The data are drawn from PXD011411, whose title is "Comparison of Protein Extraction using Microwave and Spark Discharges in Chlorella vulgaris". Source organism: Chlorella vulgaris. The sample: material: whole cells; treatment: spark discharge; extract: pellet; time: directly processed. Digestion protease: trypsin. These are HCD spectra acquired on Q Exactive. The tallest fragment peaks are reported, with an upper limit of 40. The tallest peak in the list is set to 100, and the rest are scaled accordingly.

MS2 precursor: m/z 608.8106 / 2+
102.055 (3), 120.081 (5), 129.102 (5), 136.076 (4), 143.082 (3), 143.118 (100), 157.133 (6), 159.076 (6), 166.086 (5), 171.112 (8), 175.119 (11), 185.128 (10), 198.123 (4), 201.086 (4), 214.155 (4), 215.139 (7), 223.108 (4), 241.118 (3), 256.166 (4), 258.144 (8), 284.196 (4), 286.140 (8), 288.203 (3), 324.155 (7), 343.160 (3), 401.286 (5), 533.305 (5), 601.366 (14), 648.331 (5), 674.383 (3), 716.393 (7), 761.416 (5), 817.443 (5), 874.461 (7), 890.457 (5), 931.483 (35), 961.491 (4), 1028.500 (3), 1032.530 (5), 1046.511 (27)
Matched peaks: 175.119 is y1 | 288.203 is y2 | 401.286 is y3 | 601.366 is y5 | 716.393 is y6 | 817.443 is y7 | 874.461 is y8 | 931.483 is y9 | 1046.511 is y10 | 171.112 is b1 | 286.140 is b2 | 343.160 is b3 | 1028.500 is y10-18 | 143.118 is a1 | 258.144 is a2 | 159.076 is internal-GT | 201.086 is internal-AE | 102.055 is immonium E
Sequence: [Carbamidomethyl]-LDGGTDAELLR, 0.85
Mods: carbamidomethylation on the N-terminus; Chemical formula: C50H85N15O20; Calculated mass: 1215.6095 Da; Error: -2.4 ppm; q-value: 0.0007; Protein: Uncharacterized protein (D9Q98_004762, A0A9D4YXR7); Order not fixed by the main ion series: A7-E8